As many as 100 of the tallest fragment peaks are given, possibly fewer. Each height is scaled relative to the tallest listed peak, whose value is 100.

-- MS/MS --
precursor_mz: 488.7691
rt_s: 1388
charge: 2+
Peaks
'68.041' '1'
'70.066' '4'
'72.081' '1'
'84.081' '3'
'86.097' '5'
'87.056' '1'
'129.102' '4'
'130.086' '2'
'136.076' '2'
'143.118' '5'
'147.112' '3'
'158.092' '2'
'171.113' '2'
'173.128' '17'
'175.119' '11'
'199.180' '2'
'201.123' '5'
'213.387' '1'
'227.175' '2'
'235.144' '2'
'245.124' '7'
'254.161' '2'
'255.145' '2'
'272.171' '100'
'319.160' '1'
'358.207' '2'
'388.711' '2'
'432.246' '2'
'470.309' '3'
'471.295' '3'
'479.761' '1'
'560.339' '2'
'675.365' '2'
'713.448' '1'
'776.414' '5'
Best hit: SLTDKIGDK, confident
Molecular formula: C41H73N11O16
Precursor error: -0.0 ppm
Intensity explained: 25%
Backbone bonds with an ion: 6 of 8
Stretches of unproven order: S1-L2, G7-D8
Assigned peaks:
- 84.081: K-NH3 immonium
- 86.097: L/I immonium
- 129.102: y1-H2O
- 130.086: y1-NH3
- 147.112: y1
- 173.128: a2
- 201.123: b2
- 319.160: y3
- 388.711: y7²⁺
- 432.246: y4
- 479.761: prec-H2O²⁺
- 560.339: y5
- 675.365: y6
- 776.414: y7

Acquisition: The material is from Maribacter sp. MAR_2009_72. Sample conditions: strain: MAR_2009_72 (DSM 29384); material: cells; medium: HaHa_100V with 0.3 g/L casamino acids; treatment: galactose; dose: 2 g/L; time: harvest at OD600 0.25. For digestion, trypsin was used. Acquired on Q Exactive HF with HCD.